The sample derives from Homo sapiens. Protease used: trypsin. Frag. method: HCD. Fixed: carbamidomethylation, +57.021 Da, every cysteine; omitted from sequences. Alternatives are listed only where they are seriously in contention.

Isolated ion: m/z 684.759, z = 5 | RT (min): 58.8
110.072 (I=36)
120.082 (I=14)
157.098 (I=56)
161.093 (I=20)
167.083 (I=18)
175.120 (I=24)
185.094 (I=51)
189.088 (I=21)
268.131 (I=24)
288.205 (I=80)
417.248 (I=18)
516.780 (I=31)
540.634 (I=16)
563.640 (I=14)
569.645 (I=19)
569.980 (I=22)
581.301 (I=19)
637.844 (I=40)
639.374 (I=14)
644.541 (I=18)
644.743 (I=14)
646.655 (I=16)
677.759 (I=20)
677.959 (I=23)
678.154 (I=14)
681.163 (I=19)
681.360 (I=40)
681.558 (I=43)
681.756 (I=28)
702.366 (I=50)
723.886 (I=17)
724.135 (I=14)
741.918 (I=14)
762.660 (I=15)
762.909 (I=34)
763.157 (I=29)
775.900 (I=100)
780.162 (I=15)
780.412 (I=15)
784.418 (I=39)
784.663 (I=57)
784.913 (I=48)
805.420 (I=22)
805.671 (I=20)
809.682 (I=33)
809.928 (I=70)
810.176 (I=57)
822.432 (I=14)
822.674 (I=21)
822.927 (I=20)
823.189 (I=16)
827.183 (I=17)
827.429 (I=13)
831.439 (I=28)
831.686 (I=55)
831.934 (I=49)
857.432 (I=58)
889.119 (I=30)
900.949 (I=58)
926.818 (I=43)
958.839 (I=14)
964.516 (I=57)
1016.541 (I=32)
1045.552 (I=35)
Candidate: PSTSGVILSIRELEHSYFELESSGLRDEIR, probability 99%
Modified residues: none
Elemental formula: C149H239N41O51
Share of listed intensity explained: 57%
Backbone bonds with an ion: 17 of 29
Organism: Homo sapiens
Neutral mass: 3418.759 Da
What each peak is:
175.12	y1
288.21	y2
417.25	y3
516.78	y9++
581.30	y10++
637.84	y11++
702.37	y12++
775.90	y13++
857.43	y14++
900.95	y15++
646.66	y16+++
889.12	y22+++
926.82	y23+++
964.52	y24+++
1016.54	y26+++
1045.55	y27+++
185.09	b2
741.92	b14++
540.63	b15+++
569.65	b16+++
167.08	b2-H2O
268.13	b3-H2O
157.10	a2
681.16	p-H2O^5
681.36	p-NH3^5
161.09	internal ST-CO
189.09	internal ST
110.07	immonium H
120.08	immonium F
569.98	b16+++ M+1
681.56	p-NH3^5 M+1
681.76	p-NH3^5 M+2